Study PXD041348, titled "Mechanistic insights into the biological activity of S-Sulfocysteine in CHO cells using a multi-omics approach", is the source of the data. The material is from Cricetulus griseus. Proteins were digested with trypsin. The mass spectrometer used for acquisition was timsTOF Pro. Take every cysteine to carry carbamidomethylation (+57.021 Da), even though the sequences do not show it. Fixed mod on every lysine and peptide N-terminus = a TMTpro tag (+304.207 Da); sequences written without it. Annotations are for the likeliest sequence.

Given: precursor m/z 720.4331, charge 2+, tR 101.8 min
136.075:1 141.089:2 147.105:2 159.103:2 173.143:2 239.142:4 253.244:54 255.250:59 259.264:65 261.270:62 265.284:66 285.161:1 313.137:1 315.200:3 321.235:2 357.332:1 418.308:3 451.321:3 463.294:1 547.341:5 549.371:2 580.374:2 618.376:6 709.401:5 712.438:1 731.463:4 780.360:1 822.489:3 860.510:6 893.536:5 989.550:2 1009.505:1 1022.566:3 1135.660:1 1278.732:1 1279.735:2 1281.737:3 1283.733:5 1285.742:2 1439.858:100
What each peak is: y1 at 451.321, y2 at 580.374, y3 at 709.401, y4 at 822.489, y5 at 893.536, y6 at 1022.566, b2 at 547.341, b3 at 618.376, b4 at 731.463, b5 at 860.510, b6 at 989.550, p at 1439.858
Best hit: LEALEEK [fairly high]
Precursor error: -0.8 ppm
Bond coverage: 6 of 6
Precursor neutral mass: 1438.852 Da